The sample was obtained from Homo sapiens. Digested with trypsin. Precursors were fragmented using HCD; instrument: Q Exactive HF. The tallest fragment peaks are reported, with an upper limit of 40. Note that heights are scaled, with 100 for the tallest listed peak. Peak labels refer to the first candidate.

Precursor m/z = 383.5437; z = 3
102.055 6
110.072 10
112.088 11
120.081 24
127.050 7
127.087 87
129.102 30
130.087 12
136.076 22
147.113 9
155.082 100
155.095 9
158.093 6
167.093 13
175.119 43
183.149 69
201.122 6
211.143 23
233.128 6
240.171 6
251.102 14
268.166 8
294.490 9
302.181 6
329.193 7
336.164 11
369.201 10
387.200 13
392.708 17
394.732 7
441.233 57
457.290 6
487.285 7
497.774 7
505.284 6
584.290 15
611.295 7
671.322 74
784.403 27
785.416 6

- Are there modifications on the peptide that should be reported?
  Yes, it carries carbamidomethylation on H9.

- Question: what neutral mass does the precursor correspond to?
  First m/z − 1.00728, then × 3: 1147.609 Da.

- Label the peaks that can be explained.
  imm(H) 110.072
imm(R-NH3) 112.088
a2 127.087
b2 155.082
y1-NH3 158.093
y1 175.119
PL-CO internal 183.149
LS internal 201.122
PL internal 211.143
a3 240.171
b3 268.166
y7(3+) 294.490
y5(2+) 336.164
y2 369.201
y6(2+) 392.708
y7(2+) 441.233
y8(2+) 497.774
y4 584.290
y5 671.322
y6 784.403

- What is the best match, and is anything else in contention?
  #1 GPLPLSSQH[+57.0215]R - strong, 90%